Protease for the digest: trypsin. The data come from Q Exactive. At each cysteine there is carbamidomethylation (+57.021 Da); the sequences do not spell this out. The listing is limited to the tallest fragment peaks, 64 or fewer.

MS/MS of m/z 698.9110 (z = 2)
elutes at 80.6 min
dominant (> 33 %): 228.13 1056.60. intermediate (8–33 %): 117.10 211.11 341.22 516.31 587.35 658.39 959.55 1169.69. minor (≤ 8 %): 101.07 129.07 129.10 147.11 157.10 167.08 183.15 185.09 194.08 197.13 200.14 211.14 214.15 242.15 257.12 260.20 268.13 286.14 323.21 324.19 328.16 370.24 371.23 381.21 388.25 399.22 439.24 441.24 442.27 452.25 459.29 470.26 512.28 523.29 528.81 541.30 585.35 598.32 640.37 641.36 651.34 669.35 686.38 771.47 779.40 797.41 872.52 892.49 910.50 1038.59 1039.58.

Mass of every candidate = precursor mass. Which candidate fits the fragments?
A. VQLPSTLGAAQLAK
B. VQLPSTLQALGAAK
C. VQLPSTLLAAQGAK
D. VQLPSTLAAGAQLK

The answer is D.

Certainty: 99%
Explained peaks: y1 at 147.11, y2 at 260.20, y3 at 388.25, y4 at 459.29, y5 at 516.31, y6 at 587.35, y7 at 658.39, y8 at 771.47, y9 at 872.52, y10 at 959.55, y11 at 1056.60, y11^2 at 528.81, y12 at 1169.69, y12^2 at 585.35, b2 at 228.13, b3 at 341.22, y1-H2O at 129.10, y3-H2O at 370.24, y3-NH3 at 371.23, y4-NH3 at 442.27, y7-NH3 at 641.36, y11-H2O at 1038.59, y11-NH3 at 1039.58, y13-H2O^2 at 640.37, b2-NH3 at 211.11, b3-H2O at 323.21, b3-NH3 at 324.19, a2 at 200.14, int(AG) at 129.07, int(PS-CO) at 157.10, int(PS-H2O) at 167.08, int(LP-CO) at 183.15, int(PS) at 185.09, int(LP) at 211.14, int(QL-CO) at 214.15, int(QL) at 242.15, int(GAQ) at 257.12, int(PST-H2O) at 268.13, int(PST) at 286.14, int(AGAQ) at 328.16, int(LPST) at 399.22, int(PSTLA) at 470.26, int(PSTLAA) at 541.30, imm Q at 101.07